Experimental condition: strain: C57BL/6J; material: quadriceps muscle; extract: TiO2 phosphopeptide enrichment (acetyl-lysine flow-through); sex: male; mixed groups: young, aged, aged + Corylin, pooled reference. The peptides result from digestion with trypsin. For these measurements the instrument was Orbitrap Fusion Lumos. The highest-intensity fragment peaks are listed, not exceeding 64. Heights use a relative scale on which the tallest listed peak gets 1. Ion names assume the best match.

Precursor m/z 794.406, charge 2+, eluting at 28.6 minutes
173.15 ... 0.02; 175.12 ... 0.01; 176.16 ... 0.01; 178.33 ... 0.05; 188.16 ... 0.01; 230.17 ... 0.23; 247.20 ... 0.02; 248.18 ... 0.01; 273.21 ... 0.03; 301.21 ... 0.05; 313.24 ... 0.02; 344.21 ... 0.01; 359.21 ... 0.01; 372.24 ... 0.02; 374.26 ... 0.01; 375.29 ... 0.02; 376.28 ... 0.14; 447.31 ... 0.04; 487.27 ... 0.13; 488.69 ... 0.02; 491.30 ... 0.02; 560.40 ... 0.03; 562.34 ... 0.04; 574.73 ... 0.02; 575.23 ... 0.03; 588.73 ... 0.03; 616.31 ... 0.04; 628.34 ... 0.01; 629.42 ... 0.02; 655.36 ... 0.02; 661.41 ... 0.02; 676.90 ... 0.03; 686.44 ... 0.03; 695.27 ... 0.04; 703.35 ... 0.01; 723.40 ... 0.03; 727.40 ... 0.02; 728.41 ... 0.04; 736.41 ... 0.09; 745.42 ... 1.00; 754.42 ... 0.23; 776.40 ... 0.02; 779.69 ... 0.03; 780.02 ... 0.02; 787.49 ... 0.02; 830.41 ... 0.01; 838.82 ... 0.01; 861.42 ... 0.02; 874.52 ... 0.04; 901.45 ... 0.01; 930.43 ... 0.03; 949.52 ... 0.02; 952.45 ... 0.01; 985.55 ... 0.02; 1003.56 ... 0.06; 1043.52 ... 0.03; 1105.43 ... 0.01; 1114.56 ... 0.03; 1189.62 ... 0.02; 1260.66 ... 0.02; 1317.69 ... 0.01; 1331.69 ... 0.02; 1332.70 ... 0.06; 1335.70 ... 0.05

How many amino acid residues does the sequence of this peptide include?
11 residues.

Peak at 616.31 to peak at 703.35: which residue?
The distance between the peaks is 87.04, which fits the residue mass of serine (S), 87.03.

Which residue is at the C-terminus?
That is lysine (K).

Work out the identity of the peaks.
745.42 prec-98(2+), 230.17 cleaved tag, 376.28 y1, 487.27 b3, 1003.56 y8-98, 301.21 b1, 874.52 y7-98, 447.31 y2, 616.31 b4, 930.43 b8-98, 1043.52 b9-98, 560.40 y3, 686.44 y5-98, 273.21 a1, 1114.56 b10-98, 787.49 y6-98, 1189.62 y10-98, 629.42 y4-98, 861.42 b7, 372.24 b2, 703.35 b5

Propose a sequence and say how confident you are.
[+229.1629]-AADESTGS[+79.9663]IAK[+229.1629], 99%

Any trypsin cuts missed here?
No.

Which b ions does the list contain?
b1, b2, b3, b4, b5 and b7.

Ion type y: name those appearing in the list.
y1, y2 and y3.

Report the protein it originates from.
Fructose-bisphosphate aldolase A (Aldoa, P05064), residues 32 to 42; it is shared, with other genes numbering 1.